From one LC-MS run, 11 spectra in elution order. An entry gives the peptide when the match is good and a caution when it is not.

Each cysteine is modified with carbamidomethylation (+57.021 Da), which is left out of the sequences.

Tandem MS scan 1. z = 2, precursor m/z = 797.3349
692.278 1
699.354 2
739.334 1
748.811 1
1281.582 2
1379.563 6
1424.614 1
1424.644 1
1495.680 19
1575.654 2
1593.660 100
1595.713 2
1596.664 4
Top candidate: VDGPRS[+79.9663]PSY[+79.9663]GRSR (30%); alternatively VDGPRS[+79.9663]PSYGRS[+79.9663]R (15%); alternatively VDGPRS[+79.9663]PS[+79.9663]YGRSR (15%); alternatively anything else (40%)
What each peak is (best match):
- 1379.563: y11
- 692.278: b6
- 1281.582: y11-H3PO4
- 1593.660: precursor

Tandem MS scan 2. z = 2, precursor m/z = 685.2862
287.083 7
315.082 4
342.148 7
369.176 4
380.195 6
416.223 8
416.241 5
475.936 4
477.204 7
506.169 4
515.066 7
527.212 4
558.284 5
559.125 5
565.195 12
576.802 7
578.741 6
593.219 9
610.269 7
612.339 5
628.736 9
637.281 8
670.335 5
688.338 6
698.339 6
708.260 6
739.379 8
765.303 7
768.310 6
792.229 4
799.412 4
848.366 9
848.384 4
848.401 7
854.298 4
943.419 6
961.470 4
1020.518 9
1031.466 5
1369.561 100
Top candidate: LAY[+79.9663]Y[+79.9663]STVQHK (45%); alternatively LAY[+79.9663]YS[+79.9663]TVQHK (20%); alternatively LAYY[+79.9663]S[+79.9663]TVQHK (15%); alternatively anything else (20%)
What each peak is (best match):
- 612.339: y5
- 593.219: y8 2+
- 628.736: y9 2+
- 1369.561: precursor

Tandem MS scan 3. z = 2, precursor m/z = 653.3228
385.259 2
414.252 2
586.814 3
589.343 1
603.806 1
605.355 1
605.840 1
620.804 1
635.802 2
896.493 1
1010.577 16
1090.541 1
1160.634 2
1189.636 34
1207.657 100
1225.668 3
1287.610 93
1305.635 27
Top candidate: QS[+79.9663]PSPSTRPIR (55%); alternatively anything else (45%)
What each peak is:
- 385.259: y3
- 1010.577: y9
- 896.493: y8-NH3
- 1305.635: precursor

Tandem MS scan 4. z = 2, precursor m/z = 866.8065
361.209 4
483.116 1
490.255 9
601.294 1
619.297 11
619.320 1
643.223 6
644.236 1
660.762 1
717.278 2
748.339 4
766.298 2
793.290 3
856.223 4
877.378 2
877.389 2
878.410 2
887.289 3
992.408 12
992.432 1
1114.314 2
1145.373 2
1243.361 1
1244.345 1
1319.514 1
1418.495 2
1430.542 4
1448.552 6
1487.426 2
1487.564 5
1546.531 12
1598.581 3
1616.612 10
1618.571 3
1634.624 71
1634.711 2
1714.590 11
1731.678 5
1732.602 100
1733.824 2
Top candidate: GGTGNWMS[+79.9663]Y[+79.9663]VNCAR (35%); alternatively GGT[+79.9663]GNWMS[+79.9663]YVNCAR (20%); alternatively anything else (45%)
What each peak is (best match):
- 619.297: y5
- 1618.571: y12
- 1114.314: b9
- 1487.426: b12
- 1732.602: precursor

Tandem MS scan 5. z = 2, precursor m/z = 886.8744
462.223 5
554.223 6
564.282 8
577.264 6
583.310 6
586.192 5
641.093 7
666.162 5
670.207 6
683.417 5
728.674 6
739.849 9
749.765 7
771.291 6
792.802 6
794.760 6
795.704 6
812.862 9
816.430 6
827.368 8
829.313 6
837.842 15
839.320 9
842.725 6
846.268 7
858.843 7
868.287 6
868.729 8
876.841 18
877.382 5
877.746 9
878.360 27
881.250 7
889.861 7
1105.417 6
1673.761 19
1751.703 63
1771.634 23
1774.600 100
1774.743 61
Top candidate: KGSDS[+79.9663]DTDASNLETPR (30%); alternatively KGS[+79.9663]DSDTDASNLETPR (25%); alternatively anything else (45%)
What each peak is (best match):
- 816.430: y7
- 670.207: b6
- 868.287: b8-H2O
- 878.360: precursor-NH3 2+

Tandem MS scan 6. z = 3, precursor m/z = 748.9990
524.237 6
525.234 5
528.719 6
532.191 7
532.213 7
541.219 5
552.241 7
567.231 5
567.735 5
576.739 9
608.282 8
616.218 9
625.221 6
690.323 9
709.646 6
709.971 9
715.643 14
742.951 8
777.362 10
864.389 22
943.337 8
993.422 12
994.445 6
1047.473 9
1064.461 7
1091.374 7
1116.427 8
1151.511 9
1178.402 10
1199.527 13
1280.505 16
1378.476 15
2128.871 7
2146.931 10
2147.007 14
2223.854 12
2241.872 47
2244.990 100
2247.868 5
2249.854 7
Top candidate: TPADRGPS[+79.9663]PAPAPAAS[+79.9663]PQPGSR (20%); alternatively T[+79.9663]PADRGPSPAPAPAAS[+79.9663]PQPGSR (20%); alternatively S[+79.9663]SRIPRPSMSQGCSRDTSR (10%); alternatively anything else (50%)
What each peak is (best match):
- 1047.473: y10
- 524.237: y10 2+
- 608.282: y12 2+
- 2244.990: precursor

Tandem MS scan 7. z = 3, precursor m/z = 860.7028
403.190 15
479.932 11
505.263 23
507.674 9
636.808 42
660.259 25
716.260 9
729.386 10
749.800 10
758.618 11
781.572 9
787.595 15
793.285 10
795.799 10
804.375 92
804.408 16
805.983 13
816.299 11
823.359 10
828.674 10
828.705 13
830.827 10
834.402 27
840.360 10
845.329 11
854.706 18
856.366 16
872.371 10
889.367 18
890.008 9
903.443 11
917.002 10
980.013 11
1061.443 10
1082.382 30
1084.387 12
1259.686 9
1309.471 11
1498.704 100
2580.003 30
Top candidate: QENSSNSS[+79.9663]PAPEPNSAVPSDGTEAK (65%); alternatively QENSSNS[+79.9663]SPAPEPNSAVPSDGTEAK (20%); alternatively anything else (15%)
What each peak is (best match):
- 505.263: y5
- 804.375: y8
- 903.443: y9
- 636.808: y13 2+
- 1498.704: y15
- 660.259: b6
- 1082.382: b10

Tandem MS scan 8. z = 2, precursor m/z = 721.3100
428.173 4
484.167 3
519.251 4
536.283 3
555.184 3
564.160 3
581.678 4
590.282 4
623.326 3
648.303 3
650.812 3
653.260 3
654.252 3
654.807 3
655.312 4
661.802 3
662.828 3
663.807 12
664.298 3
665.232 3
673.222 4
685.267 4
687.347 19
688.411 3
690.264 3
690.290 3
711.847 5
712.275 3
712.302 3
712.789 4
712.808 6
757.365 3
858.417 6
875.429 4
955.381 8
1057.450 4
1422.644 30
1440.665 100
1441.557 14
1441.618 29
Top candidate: WGAATTS[+79.9663]PAASDAR (60%); alternatively WGAATT[+79.9663]SPAASDAR (20%); alternatively WGAAT[+79.9663]TSPAASDAR (10%)
What each peak is (best match):
- 519.251: y5
- 590.282: y6
- 687.347: y7
- 955.381: y9
- 712.302: precursor-H2O 2+
- 712.789: precursor-NH3 2+
- 1441.618: precursor

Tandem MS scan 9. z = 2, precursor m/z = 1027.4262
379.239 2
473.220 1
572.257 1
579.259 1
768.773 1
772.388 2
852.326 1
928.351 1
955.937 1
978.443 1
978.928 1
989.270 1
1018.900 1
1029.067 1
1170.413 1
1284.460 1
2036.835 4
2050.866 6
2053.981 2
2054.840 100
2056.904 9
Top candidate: IGGDAGTSLNSNDYGY[+79.9663]GGQK (30%); alternatively IGGDAGTSLNSNDY[+79.9663]GYGGQK (25%); alternatively anything else (45%)
What each peak is (best match):
- 852.326: y7
- 572.257: b7
- 772.388: b9
- 978.443: precursor-H3PO4 2+
- 1018.900: precursor-NH3 2+

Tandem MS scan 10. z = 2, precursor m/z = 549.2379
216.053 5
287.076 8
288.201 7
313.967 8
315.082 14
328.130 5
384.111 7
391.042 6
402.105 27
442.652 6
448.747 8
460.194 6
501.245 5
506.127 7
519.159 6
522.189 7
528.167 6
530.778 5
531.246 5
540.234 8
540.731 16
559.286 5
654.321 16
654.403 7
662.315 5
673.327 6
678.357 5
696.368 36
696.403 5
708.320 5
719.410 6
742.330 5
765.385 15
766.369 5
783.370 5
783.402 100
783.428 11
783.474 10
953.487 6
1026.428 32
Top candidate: AY[+79.9663]SFSSSLR (99%)
What each peak is:
- 288.201: y2
- 696.368: y6
- 783.402: y7
- 1026.428: y8
- 402.105: b3
- 678.357: y6-H2O
- 765.385: y7-H2O
- 766.369: y7-NH3
- 287.076: a2
- 540.234: precursor-H2O 2+
- 540.731: precursor-NH3 2+

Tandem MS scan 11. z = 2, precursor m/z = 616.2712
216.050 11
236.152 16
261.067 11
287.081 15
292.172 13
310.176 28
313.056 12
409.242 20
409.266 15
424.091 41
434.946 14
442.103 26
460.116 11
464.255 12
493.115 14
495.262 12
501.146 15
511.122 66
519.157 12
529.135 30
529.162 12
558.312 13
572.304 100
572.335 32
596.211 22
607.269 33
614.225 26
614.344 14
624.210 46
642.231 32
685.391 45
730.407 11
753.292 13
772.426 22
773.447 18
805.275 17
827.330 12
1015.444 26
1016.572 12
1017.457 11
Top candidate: ESY[+79.9663]SIYVYK (98%)
What each peak is:
- 310.176: y2
- 409.242: y3
- 572.304: y4
- 685.391: y5
- 772.426: y6
- 1015.444: y7
- 460.116: b3
- 442.103: b3-H2O
- 529.135: b4-H2O
- 805.275: b6-H2O
- 607.269: precursor-H2O 2+

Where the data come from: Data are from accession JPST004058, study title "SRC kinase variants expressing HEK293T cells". The sample comes from Homo sapiens. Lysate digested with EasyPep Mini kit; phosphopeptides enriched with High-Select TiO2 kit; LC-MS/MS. Sample details: strain: HEK293T; material: cell lysate; extract: TiO2 phosphopeptide enrichment. Protein cleavage by trypsin.